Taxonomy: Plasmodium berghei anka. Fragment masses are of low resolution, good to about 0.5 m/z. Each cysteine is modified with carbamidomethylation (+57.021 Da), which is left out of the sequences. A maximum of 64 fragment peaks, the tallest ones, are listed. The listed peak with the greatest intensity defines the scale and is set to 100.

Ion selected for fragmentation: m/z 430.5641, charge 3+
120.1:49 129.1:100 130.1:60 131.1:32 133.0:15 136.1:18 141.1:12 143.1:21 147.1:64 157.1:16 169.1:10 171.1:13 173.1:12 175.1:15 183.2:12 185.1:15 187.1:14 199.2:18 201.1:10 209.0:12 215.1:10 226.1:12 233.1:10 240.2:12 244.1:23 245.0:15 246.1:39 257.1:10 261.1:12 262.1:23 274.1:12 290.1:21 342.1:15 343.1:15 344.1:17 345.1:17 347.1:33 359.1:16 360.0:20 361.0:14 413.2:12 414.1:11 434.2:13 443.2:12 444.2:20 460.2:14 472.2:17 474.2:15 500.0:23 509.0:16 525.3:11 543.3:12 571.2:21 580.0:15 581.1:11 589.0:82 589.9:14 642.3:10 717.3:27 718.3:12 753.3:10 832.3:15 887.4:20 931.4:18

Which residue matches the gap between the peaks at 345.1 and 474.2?
It works out to 129.1, which fits glutamate (E) (residue mass 129.0).

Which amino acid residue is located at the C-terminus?
K, that is, lysine.

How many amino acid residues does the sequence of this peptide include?
Length: 11 residues.

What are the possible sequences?
LCEGIKDEVVK, 0.99

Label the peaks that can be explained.
129.1 y1-H2O, 589.0 y10++, 147.1 y1, 246.1 y2, 717.3 y6, 444.2 y8++, 887.4 y8, 345.1 y3, 509.0 y9++, 359.1 y6++, 474.2 y4, 460.2 b4, 274.1 b2, 173.1 y3++, 718.3 y6 iso1

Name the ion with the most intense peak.
m/z 129.1 is y1-H2O: the last residue (K), charge 1+ after loss of water.

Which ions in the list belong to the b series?
b2 and b4.

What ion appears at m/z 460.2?
The peak at m/z 460.2 belongs to b4, i.e. the first 4 residues (LCEG), charge 1+.